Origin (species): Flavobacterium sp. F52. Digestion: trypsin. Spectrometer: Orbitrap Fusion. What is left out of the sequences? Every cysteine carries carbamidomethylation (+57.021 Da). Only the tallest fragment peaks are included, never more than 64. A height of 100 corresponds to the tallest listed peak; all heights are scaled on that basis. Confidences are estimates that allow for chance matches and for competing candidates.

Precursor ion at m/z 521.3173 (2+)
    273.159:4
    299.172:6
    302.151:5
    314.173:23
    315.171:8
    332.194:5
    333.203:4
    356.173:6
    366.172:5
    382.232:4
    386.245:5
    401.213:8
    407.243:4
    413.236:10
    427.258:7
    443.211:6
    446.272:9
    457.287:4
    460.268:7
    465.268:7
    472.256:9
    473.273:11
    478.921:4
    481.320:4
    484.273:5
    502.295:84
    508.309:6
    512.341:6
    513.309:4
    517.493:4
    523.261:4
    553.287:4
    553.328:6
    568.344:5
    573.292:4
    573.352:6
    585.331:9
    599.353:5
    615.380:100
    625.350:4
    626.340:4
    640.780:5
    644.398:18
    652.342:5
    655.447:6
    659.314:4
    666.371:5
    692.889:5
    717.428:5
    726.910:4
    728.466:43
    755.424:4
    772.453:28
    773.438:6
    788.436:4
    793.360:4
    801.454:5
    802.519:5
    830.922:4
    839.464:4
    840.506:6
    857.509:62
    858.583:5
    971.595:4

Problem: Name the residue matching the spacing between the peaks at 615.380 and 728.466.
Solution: The spacing comes out at 113.086. That corresponds to leucine or isoleucine (L/I), residue mass 113.084.

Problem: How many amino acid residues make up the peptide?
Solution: 9 residues.

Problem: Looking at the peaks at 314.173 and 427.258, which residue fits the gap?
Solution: The interval measures 113.085 and matches leucine or isoleucine (L/I), residue mass 113.084.

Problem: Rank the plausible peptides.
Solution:
* IAELLLQNK	confident

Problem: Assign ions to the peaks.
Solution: b3 (314.173), b4 (427.258), y4 (502.295), y5 (615.380), y6 (728.466), y7 (857.509)

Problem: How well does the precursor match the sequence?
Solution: m/z calculated: 521.3188. Resulting error: -2.8 ppm.

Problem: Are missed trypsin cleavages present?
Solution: None were missed.

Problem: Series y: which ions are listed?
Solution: y4, y5, y6 and y7.